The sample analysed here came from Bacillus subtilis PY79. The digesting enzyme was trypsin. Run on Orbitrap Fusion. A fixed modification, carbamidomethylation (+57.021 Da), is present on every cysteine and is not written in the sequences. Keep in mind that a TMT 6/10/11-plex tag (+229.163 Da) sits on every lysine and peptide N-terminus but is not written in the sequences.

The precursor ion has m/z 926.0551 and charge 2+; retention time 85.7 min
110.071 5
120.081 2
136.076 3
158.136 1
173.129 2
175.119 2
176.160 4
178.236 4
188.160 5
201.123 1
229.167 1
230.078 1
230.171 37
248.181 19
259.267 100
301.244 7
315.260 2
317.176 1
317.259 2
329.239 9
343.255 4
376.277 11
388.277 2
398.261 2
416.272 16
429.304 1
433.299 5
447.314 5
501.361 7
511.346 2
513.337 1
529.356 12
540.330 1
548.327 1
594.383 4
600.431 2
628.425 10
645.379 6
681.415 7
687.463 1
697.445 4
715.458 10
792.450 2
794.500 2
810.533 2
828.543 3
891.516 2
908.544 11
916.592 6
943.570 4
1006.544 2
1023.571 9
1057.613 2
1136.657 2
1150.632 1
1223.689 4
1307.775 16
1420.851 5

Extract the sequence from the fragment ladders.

The precursor has m/z 926.0551 and charge 2+, which gives a neutral mass of 1850.096 Da.

y series read C-terminus first; origin at water plus a proton (19.018):
y1 376.277: +357.259 = K(+229.16)
y2 447.314: +71.037 = A
y3 594.383: +147.069 = F
y4 681.415: +87.032 = S
y5 794.500: +113.085 = L/I
y6 908.544: +114.044 = N
y7 1023.571: +115.027 = tentatively D
y8 1136.657: +113.086 = L/I
y9 1223.689: +87.032 = S
From the last y ion up to MH+: 627.41 = an unassigned stretch

b series, reading in from the N-terminus, initial value a proton (1.007):
b1 329.239: +328.232 = V with the terminal +229.16
b2 416.272: +87.033 = S
b3 529.356: +113.084 = L/I
b4 628.425: +99.069 = V
b5 715.458: +87.033 = S
b6 828.543: +113.085 = L/I
b7 943.570: +115.027 = tentatively D
b8 1057.613: +114.043 = N

These steps get as far as VSLVSL(115.027 Da)NLSFAK, leaving the gaps open. Any L could be I.

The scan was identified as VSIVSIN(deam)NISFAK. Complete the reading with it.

- N(deam): calculated 115.027, observed 115.027
Total: 1850.092 Da calculated, 1850.096 Da from the precursor.

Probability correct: 0.99
Assignments: [(376.277, "y1"), (447.314, "y2"), (594.383, "y3"), (681.415, "y4"), (794.500, "y5"), (908.544, "y6"), (1023.571, "y7"), (1136.657, "y8"), (1223.689, "y9"), (329.239, "b1"), (416.272, "b2"), (529.356, "b3"), (628.425, "b4"), (715.458, "b5"), (828.543, "b6"), (943.570, "b7"), (1057.613, "b8"), (429.304, "y2-H2O"), (891.516, "y6-NH3"), (1006.544, "y7-NH3"), (398.261, "b2-H2O"), (511.346, "b3-H2O"), (697.445, "b5-H2O"), (810.533, "b6-H2O"), (301.244, "a1"), (388.277, "a2"), (501.361, "a3"), (600.431, "a4"), (687.463, "a5"), (120.081, "imm(F)"), (230.171, "whole tag")]